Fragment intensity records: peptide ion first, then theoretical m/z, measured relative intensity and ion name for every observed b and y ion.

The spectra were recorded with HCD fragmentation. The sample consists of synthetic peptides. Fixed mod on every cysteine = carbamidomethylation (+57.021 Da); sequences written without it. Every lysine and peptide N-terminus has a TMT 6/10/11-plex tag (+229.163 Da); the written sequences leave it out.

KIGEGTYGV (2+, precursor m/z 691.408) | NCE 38
	118.0863|3 "y1"
	175.1077|9 "y2"
	338.1711|8 "y3"
	443.7917|41 "b4^2+"
	472.3025|40 "b5^2+"
	522.8263|100 "b6^2+"
	587.4281|20 "b1"
	604.3580|47 "b7^2+"
	632.8687|52 "b8^2+"
	682.3043|1 "y7"
	700.5121|6 "b2"
	757.5336|4 "b3"
	795.3883|3 "y8"
	886.5762|10 "b4"
	943.5977|9 "b5"
	1044.6454|12 "b6"

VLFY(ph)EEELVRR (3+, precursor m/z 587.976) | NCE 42
	166.1137|5 "y2^2+"
	175.1190|100 "y1"
	215.6479|6 "y3^2+"
	272.1899|35 "y4^2+"
	329.2386|70 "b1"
	331.2201|7 "y2"
	336.7112|32 "y5^2+"
	401.2325|25 "y6^2+"
	430.2885|8 "y3"
	442.3227|98 "b2"
	465.7538|8 "y7^2+"
	543.3726|8 "y4"
	587.2686|4 "y8^2+"
	589.3911|87 "b3"
	660.8029|9 "y9^2+"
	672.4152|6 "y5"
	717.3448|13 "y10^2+"
	794.4047|4 "b10^2+"
	801.4577|3 "y6"
	832.4208|16 "b4"
	930.5003|3 "y7"
	961.4634|12 "b5"
	1090.5060|6 "b6"
	1173.5300|3 "y8"
	1219.5486|4 "b7"
	1320.5984|2 "y9"
	1433.6825|1 "y10"

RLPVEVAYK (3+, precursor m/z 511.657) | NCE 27
	193.6393|3 "b1^2+"
	250.1813|6 "b2^2+"
	270.1732|8 "y2^2+"
	305.6917|4 "y3^2+"
	348.2419|11 "b4^2+"
	355.2259|4 "y4^2+"
	376.2757|40 "y1"
	386.2713|3 "b1"
	412.7632|100 "b5^2+"
	462.2974|63 "b6^2+"
	497.8160|88 "b7^2+"
	499.3554|2 "b2"
	517.8078|5 "y7^2+"
	539.3391|81 "y2"
	579.3477|18 "b8^2+"
	610.3762|57 "y3"
	695.4766|2 "b4"
	709.4446|23 "y4"
	824.5192|6 "b5"
	838.4872|6 "y5"
	923.5876|3 "b6"
	994.6247|2 "b7"
	1034.6084|2 "y7"

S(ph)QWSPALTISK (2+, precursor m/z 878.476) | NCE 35
	376.2757|65 "y1"
	397.1686|28 "b1"
	463.3078|68 "y2"
	576.3918|33 "y3"
	677.4395|43 "y4"
	711.3065|13 "b3"
	790.5236|26 "y5"
	861.5607|6 "y6"
	958.6135|100 "y7"
	1045.6455|38 "y8"
	1079.5125|5 "b7"
	1231.7247|18 "y9"
	1359.7833|8 "y10"

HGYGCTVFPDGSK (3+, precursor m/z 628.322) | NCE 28
	322.6713|3 "b4^2+"
	366.7081|63 "y5^2+"
	376.2757|5 "y1"
	402.6866|8 "b5^2+"
	440.2423|39 "y6^2+"
	453.2105|39 "b6^2+"
	463.3078|4 "y2"
	502.7447|25 "b7^2+"
	520.3292|25 "y3"
	576.2789|9 "b8^2+"
	587.3139|2 "b3"
	635.3562|19 "y4"
	644.3354|3 "b4"
	732.4089|100 "y5"
	804.3660|3 "b5"
	879.4774|20 "y6"
	905.4137|8 "b6"
	978.5458|1 "y7"
	1004.4821|21 "b7"
	1151.5505|16 "b8"

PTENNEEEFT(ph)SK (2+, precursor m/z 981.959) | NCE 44
	376.2757|86 "y1"
	428.2707|66 "b2"
	463.3078|100 "y2"
	557.3132|78 "b3"
	671.3562|44 "b4"
	785.3991|51 "b5"
	914.4417|55 "b6"
	1043.4843|49 "b7"
	1172.5269|28 "b8"